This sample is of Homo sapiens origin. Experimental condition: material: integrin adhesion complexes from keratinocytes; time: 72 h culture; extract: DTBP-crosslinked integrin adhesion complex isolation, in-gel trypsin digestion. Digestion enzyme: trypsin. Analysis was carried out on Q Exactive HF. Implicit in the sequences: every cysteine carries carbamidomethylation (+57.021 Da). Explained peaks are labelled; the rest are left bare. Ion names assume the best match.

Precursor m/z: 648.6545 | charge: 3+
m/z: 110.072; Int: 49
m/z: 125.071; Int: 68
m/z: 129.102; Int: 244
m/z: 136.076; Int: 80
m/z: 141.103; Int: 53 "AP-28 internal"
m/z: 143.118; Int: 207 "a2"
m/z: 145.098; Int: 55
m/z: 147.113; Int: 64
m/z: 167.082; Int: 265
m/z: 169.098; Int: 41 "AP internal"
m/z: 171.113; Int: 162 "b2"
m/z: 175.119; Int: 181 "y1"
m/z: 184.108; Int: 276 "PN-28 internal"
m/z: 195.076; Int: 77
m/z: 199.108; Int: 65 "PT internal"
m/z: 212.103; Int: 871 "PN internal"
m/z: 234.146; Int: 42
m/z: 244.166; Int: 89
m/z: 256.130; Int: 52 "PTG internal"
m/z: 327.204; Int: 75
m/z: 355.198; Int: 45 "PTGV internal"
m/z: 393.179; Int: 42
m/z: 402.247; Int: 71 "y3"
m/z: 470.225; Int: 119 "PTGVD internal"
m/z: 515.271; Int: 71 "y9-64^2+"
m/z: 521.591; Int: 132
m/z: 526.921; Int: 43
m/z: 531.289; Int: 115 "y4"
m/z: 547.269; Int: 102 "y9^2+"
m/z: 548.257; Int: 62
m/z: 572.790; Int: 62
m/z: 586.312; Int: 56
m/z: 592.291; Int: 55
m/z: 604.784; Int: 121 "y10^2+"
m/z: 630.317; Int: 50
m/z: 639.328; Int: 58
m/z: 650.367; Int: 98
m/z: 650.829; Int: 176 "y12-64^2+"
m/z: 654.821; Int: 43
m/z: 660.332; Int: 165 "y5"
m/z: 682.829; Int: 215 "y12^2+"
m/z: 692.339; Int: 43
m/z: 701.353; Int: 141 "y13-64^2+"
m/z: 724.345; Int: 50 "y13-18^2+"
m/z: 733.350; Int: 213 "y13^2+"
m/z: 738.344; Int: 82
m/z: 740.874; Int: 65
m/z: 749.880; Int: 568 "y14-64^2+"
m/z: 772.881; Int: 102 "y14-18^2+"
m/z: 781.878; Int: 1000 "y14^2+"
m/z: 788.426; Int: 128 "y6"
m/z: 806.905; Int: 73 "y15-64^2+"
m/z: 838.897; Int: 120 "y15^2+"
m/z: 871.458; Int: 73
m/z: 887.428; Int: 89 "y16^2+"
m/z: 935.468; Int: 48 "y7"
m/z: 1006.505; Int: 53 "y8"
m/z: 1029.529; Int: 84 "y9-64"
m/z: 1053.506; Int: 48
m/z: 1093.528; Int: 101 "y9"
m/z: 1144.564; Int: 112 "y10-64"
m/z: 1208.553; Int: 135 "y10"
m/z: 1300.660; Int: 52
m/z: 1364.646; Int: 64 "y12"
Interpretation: VAPNPTGVDSAM(+15.99)KEEVQR (prob. 99%)
Chemical formula: C80H134N24O30S
Calculated mass: 1942.9418 Da
Precursor mass error: -0.1 ppm
Share of listed intensity explained: 74%
Bonds covered: 14 of 17
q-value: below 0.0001
From protein: Epidermal growth factor-like protein 7 (EGFL7, Q9UHF1)
Residues: 185-202
Order taken from the database: V1-A2, G7-V8, V16-Q17